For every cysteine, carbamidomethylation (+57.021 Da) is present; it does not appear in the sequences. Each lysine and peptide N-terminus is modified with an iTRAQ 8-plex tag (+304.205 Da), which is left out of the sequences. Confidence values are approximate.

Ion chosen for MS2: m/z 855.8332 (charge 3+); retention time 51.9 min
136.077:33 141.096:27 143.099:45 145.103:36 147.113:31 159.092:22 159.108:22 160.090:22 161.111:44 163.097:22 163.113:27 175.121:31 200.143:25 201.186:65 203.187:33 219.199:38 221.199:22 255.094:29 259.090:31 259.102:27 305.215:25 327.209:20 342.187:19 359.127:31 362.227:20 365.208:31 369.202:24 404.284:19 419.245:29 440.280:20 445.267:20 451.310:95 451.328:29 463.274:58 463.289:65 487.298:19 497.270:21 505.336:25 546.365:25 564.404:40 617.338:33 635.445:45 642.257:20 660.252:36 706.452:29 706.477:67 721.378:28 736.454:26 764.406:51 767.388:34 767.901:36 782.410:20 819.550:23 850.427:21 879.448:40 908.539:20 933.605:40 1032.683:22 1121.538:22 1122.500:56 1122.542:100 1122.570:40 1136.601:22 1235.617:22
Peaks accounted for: 451.310 = y1 +K; 564.404 = y2 +I; 635.445 = y3 +A; 706.477 = y4 +A; 819.550 = y5 +I; 933.605 = y6 +N; 1032.683 = y7 +V; 362.227 = b1 +G; 463.289 = b2 +T; 879.448 = b6; 1122.542 = b9 +GAD; 1235.617 = b10 +L; 445.267 = b2-H2O; 305.215 = intact tag
Leading candidate: GTPGFN[+0.9840]GADLANLVNIAAIK, 0.95
PTMs: deamidation on N6
Chemical formula: C101[13C]14H189N29[15N]2O34
Calculated monoisotopic mass: 2564.4424 Da
Precursor mass error: +13.8 ppm
Explained intensity: 29%
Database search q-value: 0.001

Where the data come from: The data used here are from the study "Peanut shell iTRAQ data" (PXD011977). This sample is of Arachis hypogaea origin. Sample details: run type: fraction series; material: shell; extract: high-pH reversed-phase peptide fraction; itraq channels: mixed treatment conditions. The sample was digested using trypsin. Data acquired on TripleTOF 5600.